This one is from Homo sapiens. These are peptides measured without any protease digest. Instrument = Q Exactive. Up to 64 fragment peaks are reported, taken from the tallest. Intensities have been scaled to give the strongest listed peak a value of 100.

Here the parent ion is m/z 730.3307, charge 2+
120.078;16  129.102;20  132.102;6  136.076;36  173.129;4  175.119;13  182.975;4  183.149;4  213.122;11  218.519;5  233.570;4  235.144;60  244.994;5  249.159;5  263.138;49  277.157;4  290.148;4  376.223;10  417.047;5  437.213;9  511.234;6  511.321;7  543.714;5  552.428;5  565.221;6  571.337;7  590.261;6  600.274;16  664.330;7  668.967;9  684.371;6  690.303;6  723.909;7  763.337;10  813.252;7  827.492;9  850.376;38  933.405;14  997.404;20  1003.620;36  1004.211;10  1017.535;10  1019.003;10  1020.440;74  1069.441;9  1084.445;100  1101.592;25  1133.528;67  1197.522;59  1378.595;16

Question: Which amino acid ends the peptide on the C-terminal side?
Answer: That is arginine (R).

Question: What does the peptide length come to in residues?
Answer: Its length is 11 residues.

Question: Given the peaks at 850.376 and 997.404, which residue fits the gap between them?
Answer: Delta = 147.028; match: methionine (M) with oxidation (residue mass 147.035).

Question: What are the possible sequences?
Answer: VYLSM(ox)SYYFDR, probability 0.99

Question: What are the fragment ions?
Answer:
* 120.078 = imm. F
* 136.076 = imm. Y
* 175.119 = y1
* 235.144 = a2
* 263.138 = b2
* 290.148 = y2
* 376.223 = b3
* 437.213 = y3
* 590.261 = y9-H2O++
* 600.274 = y4
* 763.337 = y5
* 850.376 = y6
* 933.405 = y7-CH4SO
* 997.404 = y7
* 1020.440 = y8-CH4SO
* 1084.445 = y8
* 1133.528 = y9-CH4SO
* 1197.522 = y9

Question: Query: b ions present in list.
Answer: b2 and b3.

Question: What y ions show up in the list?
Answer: y1, y2, y3, y4, y5, y6, y7, y8 and y9.

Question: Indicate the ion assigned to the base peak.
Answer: The identity of the m/z 1084.445 peak is y8: the last 8 residues (SMSYYFDR), charge 1+.

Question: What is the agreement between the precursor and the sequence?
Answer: With a calculated m/z of 730.3318, the error comes to -1.4 ppm.